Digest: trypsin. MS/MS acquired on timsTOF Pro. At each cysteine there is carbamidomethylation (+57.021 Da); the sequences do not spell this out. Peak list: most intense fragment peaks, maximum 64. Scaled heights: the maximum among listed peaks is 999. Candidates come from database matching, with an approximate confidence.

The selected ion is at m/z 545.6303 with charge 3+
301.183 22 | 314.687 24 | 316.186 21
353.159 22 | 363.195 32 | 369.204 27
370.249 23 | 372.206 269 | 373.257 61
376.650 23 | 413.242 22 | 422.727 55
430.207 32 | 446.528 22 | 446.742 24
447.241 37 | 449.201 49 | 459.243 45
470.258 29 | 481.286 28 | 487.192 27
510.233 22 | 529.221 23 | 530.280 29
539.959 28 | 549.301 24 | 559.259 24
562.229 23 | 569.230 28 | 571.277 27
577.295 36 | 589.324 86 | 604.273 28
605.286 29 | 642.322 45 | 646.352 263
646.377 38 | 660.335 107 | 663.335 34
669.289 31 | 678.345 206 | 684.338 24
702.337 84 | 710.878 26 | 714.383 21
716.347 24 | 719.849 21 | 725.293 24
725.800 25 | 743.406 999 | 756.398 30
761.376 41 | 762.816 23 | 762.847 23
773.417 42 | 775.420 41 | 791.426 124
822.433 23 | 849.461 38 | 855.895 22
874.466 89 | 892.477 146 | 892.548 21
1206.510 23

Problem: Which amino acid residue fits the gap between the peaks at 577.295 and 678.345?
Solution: A difference of 101.050 is observed; it matches threonine (T), residue mass 101.048.

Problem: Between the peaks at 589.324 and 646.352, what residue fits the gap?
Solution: The gap is 57.028, which matches glycine (G), residue mass 57.021.

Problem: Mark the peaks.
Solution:
y3: 373.257
y5: 589.324
y6: 646.352
y7: 743.406
y7(2+): 372.206
y8(2+): 422.727
b3: 301.183
b5: 577.295
b6: 678.345
b7: 791.426
b8: 892.477
b8(2+): 446.742
y7-H2O(2+): 363.195
y9-H2O(2+): 470.258
b6-H2O: 660.335
b7-H2O: 773.417
b8-H2O: 874.466
a5: 549.301
precursor-NH3(3+): 539.959
int. TIT: 316.186
int. TITP: 413.242
int. AEFT: 449.201

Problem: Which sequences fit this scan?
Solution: TKAEFTITPGSEVVR (firm, 99%)

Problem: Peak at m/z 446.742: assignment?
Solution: The annotation at m/z 446.742 is b8(2+), which stands for the first 8 residues (TKAEFTIT), charge 2+.

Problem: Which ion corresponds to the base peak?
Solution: The signal at m/z 743.406 is annotated y7: the last 7 residues (PGSEVVR), charge 1+.